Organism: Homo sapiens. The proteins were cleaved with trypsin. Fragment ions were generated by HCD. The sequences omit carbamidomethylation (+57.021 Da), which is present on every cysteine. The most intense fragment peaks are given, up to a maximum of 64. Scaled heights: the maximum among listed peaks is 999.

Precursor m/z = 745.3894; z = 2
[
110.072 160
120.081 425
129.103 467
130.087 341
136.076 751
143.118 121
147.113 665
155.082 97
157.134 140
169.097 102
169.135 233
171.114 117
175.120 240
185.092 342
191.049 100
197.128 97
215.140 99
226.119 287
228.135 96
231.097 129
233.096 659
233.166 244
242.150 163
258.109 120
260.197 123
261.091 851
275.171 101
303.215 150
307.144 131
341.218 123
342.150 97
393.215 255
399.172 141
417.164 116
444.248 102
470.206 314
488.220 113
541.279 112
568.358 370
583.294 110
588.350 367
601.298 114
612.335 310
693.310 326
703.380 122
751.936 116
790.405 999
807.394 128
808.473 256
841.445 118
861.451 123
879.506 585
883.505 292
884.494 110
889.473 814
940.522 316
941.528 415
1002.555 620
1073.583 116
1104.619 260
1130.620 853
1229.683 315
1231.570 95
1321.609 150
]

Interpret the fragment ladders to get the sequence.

The 2+ precursor at m/z 745.3894 corresponds to a neutral mass of 1488.764 Da.

y series, read from the C-terminus, starting from water plus a proton (19.018):
y1 147.113: +128.095 = K
y2 303.215: +156.102 = R
y? 588.350: +285.135 = a gap that could be E + R, or V + W
y? 703.380: +115.030 = D
y? 790.405: +87.025 = S
y? 889.473: +99.068 = V
y? 1002.555: +113.082 = L/I
y? 1073.583: +71.028 = A
y? 1130.620: +57.037 = G
y? 1229.683: +99.063 = V
What is left from the last y ion to MH+: 260.09 = a gap that could be E + M

Starting from a proton (1.007), the b series reads from the N-terminus:
b2 261.091: +260.084 = a gap that could be E + M
b? 488.220: +227.129 = a gap that could be A + R, or L/I + N, or Q + V
b? 601.298: +113.078 = L/I

The steps fix [260.084 Da]VGALVSD[285.135 Da]RK, where a mass stands for residues that they leave open. L = Leu or Ile.

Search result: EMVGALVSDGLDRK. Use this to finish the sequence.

EM accounts for the 260.084 gap (calc. 260.083).
GLD accounts for the 285.135 gap (calc. 285.132).
The whole peptide comes to 1488.761 Da, against 1488.764 measured.

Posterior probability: 0.99
Labelled peaks: 147.113 = y1; 303.215 = y2; 588.350 = y5; 703.380 = y6; 790.405 = y7; 889.473 = y8; 1002.555 = y9; 1073.583 = y10; 1130.620 = y11; 1229.683 = y12; 261.091 = b2; 488.220 = b5; 601.298 = b6; 129.103 = y1-H2O; 130.087 = y1-NH3; 342.150 = b3-H2O; 399.172 = b4-H2O; 470.206 = b5-H2O; 583.294 = b6-H2O; 233.096 = a2; 143.118 = internal-GL-CO; 171.114 = internal-GL; 228.135 = internal-VGA; 242.150 = internal-GAL; 341.218 = internal-VGAL